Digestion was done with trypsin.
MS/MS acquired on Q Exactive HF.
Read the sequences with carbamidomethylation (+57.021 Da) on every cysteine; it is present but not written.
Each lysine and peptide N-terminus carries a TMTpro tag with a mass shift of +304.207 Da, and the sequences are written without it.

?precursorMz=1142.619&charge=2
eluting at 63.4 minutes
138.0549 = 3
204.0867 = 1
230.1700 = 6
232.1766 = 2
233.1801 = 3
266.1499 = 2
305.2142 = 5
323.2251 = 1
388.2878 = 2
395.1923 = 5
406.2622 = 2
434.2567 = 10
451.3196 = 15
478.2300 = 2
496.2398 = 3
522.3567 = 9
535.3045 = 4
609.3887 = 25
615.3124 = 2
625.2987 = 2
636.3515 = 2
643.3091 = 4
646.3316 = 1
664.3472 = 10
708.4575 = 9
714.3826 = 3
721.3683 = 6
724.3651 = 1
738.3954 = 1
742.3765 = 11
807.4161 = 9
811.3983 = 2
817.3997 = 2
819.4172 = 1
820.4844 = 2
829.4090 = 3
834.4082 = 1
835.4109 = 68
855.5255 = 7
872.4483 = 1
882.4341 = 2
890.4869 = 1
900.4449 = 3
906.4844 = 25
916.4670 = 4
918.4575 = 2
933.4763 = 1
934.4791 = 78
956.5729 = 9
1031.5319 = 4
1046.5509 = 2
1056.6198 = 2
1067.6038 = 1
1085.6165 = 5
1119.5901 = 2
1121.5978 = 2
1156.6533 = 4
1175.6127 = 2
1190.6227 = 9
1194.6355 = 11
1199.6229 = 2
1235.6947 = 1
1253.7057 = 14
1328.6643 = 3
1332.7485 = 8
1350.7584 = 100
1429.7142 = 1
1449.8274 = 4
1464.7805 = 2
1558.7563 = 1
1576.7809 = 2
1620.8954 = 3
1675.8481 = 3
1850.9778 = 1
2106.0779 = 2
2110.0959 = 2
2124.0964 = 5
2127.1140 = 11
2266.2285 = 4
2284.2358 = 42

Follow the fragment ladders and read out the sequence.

Precursor m/z 1142.619 at 2+ works out to 2283.223 Da neutral mass.

y ladder (C-terminus first), start = water + proton (19.018):
y1 451.3196: +432.3018 = K(+304.21)
y2 522.3567: +71.0371 = A
y3 609.3887: +87.0320 = S
y4 708.4575: +99.0688 = V
y5 855.5255: +147.0680 = F
y6 956.5729: +101.0474 = T
y7 1085.6165: +129.0436 = E
y8 1156.6533: +71.0368 = A
y9 1253.7057: +97.0524 = P
y10 1350.7584: +97.0527 = P
y11 1449.8274: +99.0690 = V
y13 1620.8954: +171.0680 = a gap (could be G + N, in either order)
y15 1850.9778: +230.0824 = a gap (could be E + T, in either order)
Difference between MH+ and the last y ion: 433.25 = E with the terminal +304.21

b ladder, read from the N-terminal end, beginning with a proton (1.007):
b1 434.2567: +433.2494 = E with the terminal +304.21
b2 535.3045: +101.0478 = T
b3 664.3472: +129.0427 = E
b4 721.3683: +57.0211 = G
b5 835.4109: +114.0426 = N
b6 934.4791: +99.0682 = V
b7 1031.5319: +97.0528 = P
b9 1199.6229: +168.0910 = a gap (could be A + P, in either order)
b10 1328.6643: +129.0414 = E
b11 1429.7142: +101.0499 = T
b12 1576.7809: +147.0667 = F
b13 1675.8481: +99.0672 = V
Gap from the last b ion to MH+ - H2O: 590.37 = residues not identified by this step

matched_peptide = ETEGNVPPAETFVSAK; calculated_mass = 2283.224 Da.

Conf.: 99%
Peaks accounted for: 266.1499 int. PPA; 305.2142 intact tag; 395.1923 int. PPAE; 406.2622 a1; 434.2567 b1; 451.3196 y1; 496.2398 int. PPAET; 522.3567 y2; 535.3045 b2; 609.3887 y3; 636.3515 a3; 643.3091 int. PPAETF; 646.3316 b3-H2O; 664.3472 b3; 708.4575 y4; 721.3683 b4; 807.4161 a5; 817.3997 b5-H2O; 835.4109 b5; 855.5255 y5; 906.4844 a6; 916.4670 b6-H2O; 934.4791 b6; 956.5729 y6; 1031.5319 b7; 1067.6038 y7-H2O; 1085.6165 y7; 1156.6533 y8; 1199.6229 b9; 1235.6947 y9-H2O; 1253.7057 y9; 1328.6643 b10; 1332.7485 y10-H2O; 1350.7584 y10; 1429.7142 b11; 1449.8274 y11; 1558.7563 b12-H2O; 1576.7809 b12; 1620.8954 y13; 1675.8481 b13; 1850.9778 y15; 2284.2358 precursor